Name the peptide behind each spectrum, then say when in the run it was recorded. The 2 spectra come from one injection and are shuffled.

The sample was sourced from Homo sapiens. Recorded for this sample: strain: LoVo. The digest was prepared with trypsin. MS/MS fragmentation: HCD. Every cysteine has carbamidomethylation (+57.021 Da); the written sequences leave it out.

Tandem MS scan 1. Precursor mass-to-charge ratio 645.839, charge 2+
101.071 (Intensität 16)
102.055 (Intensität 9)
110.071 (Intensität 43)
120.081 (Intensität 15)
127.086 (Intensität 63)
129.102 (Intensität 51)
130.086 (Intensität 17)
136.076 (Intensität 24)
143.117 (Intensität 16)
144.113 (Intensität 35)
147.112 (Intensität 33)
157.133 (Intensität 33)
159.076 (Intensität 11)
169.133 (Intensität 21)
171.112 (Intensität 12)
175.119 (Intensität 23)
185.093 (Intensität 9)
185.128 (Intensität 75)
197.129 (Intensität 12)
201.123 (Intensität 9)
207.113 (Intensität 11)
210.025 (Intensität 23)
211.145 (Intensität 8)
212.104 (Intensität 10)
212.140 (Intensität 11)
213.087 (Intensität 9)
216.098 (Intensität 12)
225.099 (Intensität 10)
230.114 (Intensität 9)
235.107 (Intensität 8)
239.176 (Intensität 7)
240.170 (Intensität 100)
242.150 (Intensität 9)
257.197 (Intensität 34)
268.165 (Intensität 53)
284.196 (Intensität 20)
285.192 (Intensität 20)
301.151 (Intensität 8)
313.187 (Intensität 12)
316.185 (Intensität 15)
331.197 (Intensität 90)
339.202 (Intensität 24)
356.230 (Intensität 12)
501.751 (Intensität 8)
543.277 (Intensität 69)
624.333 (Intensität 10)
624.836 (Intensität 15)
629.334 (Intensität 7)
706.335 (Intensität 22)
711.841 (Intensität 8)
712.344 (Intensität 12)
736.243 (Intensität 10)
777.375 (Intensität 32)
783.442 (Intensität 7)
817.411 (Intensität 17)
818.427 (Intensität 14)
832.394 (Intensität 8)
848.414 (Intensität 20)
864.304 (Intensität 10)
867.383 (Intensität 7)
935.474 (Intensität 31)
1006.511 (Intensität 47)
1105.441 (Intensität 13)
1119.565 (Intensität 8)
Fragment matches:
y1 +K 147.112
y3 +PS 331.197
y5 +PD 543.277
y6 +Y 706.335
y7 +A 777.375
y8 +A 848.414
y11 +LAS 1119.565
b2 +[Carbamyl]-KL 285.192
b3 +A 356.230
y1-H2O 129.102
y1-NH3 130.086
y3-H2O 313.187
b2-NH3 268.165
b3-NH3 339.202
a1 144.113
a2 257.197
internal ASA-H2O 212.104
internal ASA 230.114
internal ASAA 301.151
immonium Y 136.076
Proposed sequence: [Carbamyl]-KLASAAYPDPSK
Reliability: probable
Close rivals: K[Carbamyl]LASAAYPDPSK [outside chance]
Same sequence; the site is what is uncertain.
Eluted at 67.1 min

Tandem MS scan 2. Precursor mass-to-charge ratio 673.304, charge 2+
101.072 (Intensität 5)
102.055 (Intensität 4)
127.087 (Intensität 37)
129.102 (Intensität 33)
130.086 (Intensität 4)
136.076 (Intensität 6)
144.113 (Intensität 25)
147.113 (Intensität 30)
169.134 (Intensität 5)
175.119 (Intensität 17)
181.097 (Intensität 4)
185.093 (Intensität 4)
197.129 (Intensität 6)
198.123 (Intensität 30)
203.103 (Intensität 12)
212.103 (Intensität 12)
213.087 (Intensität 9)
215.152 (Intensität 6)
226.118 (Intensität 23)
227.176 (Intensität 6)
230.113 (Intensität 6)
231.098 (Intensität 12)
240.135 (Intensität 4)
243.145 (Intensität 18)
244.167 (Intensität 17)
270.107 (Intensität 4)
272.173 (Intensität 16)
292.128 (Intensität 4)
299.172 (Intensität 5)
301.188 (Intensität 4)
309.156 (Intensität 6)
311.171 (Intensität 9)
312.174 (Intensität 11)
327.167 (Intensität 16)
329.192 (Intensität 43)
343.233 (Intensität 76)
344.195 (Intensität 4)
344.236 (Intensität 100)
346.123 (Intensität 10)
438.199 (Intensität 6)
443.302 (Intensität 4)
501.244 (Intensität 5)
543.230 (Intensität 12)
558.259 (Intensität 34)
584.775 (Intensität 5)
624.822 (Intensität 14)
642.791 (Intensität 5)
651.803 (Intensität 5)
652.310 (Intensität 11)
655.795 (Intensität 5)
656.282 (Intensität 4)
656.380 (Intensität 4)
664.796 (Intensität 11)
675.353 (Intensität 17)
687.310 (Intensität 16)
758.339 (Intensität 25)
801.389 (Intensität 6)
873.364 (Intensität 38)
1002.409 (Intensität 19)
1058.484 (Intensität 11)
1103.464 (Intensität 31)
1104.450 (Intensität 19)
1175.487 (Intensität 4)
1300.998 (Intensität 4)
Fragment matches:
y1 +R 175.119
y2 +P 272.173
y3 +G 329.192
y5 +GD 501.244
y6 +G 558.259
y7 +E 687.310
y8 +A 758.339
y9 +D 873.364
y10 +E 1002.409
y11 +T 1103.464
b2 +[Carbamyl]-KA 243.145
b3 +T 344.195
y11-H2O(2+) 543.230
b2-NH3 226.118
b3-NH3 327.167
a1 144.113
a2 215.152
parent-NH3(2+) 664.796
internal DGP 270.107
internal TED 346.123
immonium E 102.055
Proposed sequence: [Carbamyl]-KATEDAEGGDGPR
Reliability: secure
Eluted at 20.0 min